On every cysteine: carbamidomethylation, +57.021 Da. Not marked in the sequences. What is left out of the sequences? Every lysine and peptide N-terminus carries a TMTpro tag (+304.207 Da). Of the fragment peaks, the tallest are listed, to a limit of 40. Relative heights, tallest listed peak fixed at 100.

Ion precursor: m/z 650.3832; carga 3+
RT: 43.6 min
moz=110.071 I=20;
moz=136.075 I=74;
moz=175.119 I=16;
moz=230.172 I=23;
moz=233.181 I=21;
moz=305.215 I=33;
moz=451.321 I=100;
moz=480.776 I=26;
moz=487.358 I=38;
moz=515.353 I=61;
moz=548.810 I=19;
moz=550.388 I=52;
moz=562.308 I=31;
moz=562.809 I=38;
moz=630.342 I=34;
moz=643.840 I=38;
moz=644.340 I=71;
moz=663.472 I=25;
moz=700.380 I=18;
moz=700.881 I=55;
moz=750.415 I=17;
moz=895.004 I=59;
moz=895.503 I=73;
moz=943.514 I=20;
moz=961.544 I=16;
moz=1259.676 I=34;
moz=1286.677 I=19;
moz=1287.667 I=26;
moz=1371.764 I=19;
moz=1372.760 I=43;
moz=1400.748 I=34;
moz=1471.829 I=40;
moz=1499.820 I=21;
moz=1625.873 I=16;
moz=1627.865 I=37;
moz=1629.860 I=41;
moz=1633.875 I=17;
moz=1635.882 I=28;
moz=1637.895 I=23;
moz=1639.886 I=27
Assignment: IREQEYYLVK
Est. probability: 99%
Formula: C78[13C]14H147N17[15N]4O24 | Mass error: -0.1 ppm | Cleavages seen: 5 of 9 | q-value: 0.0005 | Precursor neutral mass: 1948.128 Da
Matched peaks: imm. Y at 136.08, cleaved tag at 305.22, y1+ at 451.32, b5++ at 480.78, y2+ at 550.39, b6++ at 562.31, b6++ isotope at 562.81, b7++ at 643.84, y3+ at 663.47, b8++ at 700.38, b5-NH3+ at 943.51, b7+ at 1286.68

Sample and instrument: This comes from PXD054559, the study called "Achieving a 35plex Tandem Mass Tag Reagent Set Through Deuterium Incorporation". This one is from Homo sapiens. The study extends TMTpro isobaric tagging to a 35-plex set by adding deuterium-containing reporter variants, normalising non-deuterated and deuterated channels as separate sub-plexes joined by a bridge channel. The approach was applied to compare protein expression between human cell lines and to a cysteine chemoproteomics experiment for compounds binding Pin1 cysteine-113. The sample: material: cells. The proteins were cleaved with trypsin. The technique used to fragment the peptides was HCD.